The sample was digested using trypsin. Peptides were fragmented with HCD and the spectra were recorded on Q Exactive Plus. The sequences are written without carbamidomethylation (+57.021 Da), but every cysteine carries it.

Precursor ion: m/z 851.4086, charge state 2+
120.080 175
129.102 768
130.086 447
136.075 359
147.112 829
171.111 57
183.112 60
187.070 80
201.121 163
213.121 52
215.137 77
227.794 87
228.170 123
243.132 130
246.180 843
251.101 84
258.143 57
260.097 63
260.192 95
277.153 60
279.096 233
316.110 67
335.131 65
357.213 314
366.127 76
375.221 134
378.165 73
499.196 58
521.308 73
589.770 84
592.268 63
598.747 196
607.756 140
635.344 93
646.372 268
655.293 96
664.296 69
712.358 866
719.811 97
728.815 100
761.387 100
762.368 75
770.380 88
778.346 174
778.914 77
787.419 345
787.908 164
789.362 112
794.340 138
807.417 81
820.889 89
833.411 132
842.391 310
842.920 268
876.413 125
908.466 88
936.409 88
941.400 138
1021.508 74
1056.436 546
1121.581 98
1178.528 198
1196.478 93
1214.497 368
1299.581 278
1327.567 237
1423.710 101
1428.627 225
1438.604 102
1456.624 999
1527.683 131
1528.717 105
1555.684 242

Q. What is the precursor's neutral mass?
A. (m/z − 1.00728) × 2 = 1700.803 Da.

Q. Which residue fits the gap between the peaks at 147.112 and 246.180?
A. It works out to 99.068, which fits valine (V) (residue mass 99.068).

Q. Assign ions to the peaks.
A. 120.080 = imm(F); 129.102 = y_1-H2O; 130.086 = y_1-NH3; 136.075 = imm(Y); 147.112 = y_1; 215.137 = int. TI; 228.170 = y_2-H2O; 243.132 = int. IE; 246.180 = y_2; 251.101 = a_2; 279.096 = b_2; 357.213 = y_3-H2O; 366.127 = b_3; 375.221 = y_3; 598.747 = b_11-H2O²⁺; 607.756 = b_11²⁺; 646.372 = y_6; 655.293 = b_12-H2O²⁺; 664.296 = b_12²⁺; 712.358 = y_13²⁺; 719.811 = b_13-H2O²⁺; 728.815 = b_13²⁺; 761.387 = y_7; 778.346 = b_14²⁺; 794.340 = b_7; 842.391 = p-H2O²⁺; 908.466 = y_8; 941.400 = b_8; 1056.436 = b_9; 1121.581 = y_10; 1196.478 = b_11-H2O; 1214.497 = b_11; 1299.581 = a_12; 1327.567 = b_12; 1423.710 = y_13; 1428.627 = a_13; 1438.604 = b_13-H2O; 1456.624 = b_13; 1555.684 = b_14

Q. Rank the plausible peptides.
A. YDSSQGRFN(deam)GTIEVK - 99%

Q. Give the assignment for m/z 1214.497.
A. The ion at m/z 1214.497 is b_11, corresponding to the first 11 residues (YDSSQGRFNGT), charge 1+.